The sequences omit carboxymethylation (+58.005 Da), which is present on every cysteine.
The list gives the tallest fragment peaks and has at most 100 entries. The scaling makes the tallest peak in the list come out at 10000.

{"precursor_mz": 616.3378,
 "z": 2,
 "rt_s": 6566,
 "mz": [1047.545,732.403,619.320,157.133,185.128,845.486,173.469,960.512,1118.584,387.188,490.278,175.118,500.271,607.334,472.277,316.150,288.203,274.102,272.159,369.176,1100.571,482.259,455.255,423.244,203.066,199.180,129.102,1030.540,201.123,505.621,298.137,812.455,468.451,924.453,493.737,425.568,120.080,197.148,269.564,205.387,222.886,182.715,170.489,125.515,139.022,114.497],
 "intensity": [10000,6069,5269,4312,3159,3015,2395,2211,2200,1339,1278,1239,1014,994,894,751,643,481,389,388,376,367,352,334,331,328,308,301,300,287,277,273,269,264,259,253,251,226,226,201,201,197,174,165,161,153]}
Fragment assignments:
y_1	175.118
y_2	288.203
y_3	490.278
y_4	619.320
y_5	732.403
y_6	845.486
y_6(2+)	423.244
y_7	960.512
y_8	1047.545
y_9	1118.584
b_2	185.128
b_3	272.159
b_4	387.188
b_5	500.271
y_9-H2O	1100.571
b_4-H2O	369.176
b_5-H2O	482.259
a_2	157.133
a_5	472.277
precursor-H2O(2+)	607.334
int. SD	203.066
int. ASD	274.102
int. SDL-H2O	298.137
int. SDL	316.150
What it could be:
- LASDLLEW[Oxidation]IR, highly likely, 90%
PTMs: oxidation on W8; Molecular formula: C56H90N14O17; Share of listed intensity explained: 86%; Observed mass: 1230.661 Da; Residues whose order the peaks leave open: none

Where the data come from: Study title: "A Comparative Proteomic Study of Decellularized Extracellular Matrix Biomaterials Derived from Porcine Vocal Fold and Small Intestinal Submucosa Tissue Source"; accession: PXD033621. The origin of the sample is Sus scrofa. Conditions of this sample: material: small intestinal submucosa; treatment: decellularized (commercial). The peptides come from proteins digested with trypsin. Spectrometer: Orbitrap Fusion.